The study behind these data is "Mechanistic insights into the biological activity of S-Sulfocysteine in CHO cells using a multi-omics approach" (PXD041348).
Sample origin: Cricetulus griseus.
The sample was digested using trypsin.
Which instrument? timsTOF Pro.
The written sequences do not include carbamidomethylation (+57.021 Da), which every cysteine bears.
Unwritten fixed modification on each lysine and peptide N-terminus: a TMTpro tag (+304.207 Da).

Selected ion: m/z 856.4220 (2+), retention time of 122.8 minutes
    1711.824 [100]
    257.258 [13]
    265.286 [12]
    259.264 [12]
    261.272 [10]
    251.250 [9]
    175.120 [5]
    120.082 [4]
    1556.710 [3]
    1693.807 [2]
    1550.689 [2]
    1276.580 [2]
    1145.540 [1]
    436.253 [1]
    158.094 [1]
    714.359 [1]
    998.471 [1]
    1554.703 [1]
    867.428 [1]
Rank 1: MMFMSSATAFQR (prob. 90%)
Mods: only the fixed ones
Calculated mass: 1710.8216 Da
Precursor error: +4.6 ppm
Share of listed intensity explained: 65%
Bonds covered: 5 of 11
Observed mass: 1710.829 Da
Ion assignments:
imm F 120.082
y1-NH3 158.094
y1 175.120
b1 436.253
b3 714.359
y8 867.428
y9 998.471
y10 1145.540
y11 1276.580
prec 1711.824